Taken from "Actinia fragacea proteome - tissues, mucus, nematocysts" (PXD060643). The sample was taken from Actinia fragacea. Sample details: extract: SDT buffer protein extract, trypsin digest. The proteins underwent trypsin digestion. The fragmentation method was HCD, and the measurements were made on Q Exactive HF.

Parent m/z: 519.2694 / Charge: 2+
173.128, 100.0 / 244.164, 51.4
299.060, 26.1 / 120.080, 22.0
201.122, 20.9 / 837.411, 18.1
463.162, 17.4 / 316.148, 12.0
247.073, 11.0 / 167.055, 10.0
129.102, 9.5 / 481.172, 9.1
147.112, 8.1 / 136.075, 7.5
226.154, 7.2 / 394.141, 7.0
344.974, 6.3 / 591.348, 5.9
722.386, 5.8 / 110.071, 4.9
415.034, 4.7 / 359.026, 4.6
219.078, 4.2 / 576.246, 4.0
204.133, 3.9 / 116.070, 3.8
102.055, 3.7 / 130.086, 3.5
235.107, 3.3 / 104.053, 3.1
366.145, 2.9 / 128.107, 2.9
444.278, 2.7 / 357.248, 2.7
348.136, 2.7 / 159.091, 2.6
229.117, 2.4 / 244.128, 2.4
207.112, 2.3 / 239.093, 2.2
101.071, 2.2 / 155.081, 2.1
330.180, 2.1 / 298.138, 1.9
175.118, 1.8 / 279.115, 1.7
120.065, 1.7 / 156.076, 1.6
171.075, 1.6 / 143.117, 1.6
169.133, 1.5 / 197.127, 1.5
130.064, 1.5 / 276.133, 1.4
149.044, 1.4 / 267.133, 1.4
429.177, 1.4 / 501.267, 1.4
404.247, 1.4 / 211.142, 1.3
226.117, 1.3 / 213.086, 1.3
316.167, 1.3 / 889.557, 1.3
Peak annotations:
* 104.053 = Imm-M
* 120.080 = Imm-F
* 129.102 = y1-H2O
* 130.086 = y1-NH3
* 147.112 = y1
* 173.128 = a2
* 201.122 = b2
* 207.112 = internal-FS-CO
* 211.142 = internal-IP
* 219.078 = internal-DM-CO
* 226.154 = y2-H2O
* 229.117 = internal-LD
* 235.107 = internal-FS
* 244.164 = y2
* 247.073 = internal-DM
* 279.115 = internal-MF
* 298.138 = b3-H2O
* 316.148 = b3
* 348.136 = internal-MFS-H2O
* 357.248 = y3
* 366.145 = internal-MFS
* 394.141 = internal-DMF
* 429.177 = b4-H2O
* 444.278 = y4
* 481.172 = internal-DMFS
* 576.246 = b5-H2O
* 591.348 = y5
* 722.386 = y6
* 837.411 = y7
Likeliest peptide: SLDMFSIPK
Confidence in the match: very high
Alternative assignments: nothing close
Modified residues: none; Chemical formula: C47H76N10O14S; Error: -2.0 ppm; Matched intensity: 71%; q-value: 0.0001; Protein match: Hypoxanthine phosphoribosyltransferase (LOC116301733, A0A6P8IJT1); Residues: 17-25; Measured neutral mass: 1036.524 Da; Cleavage: one end was not made by the enzyme; Order taken from the database: S1-L2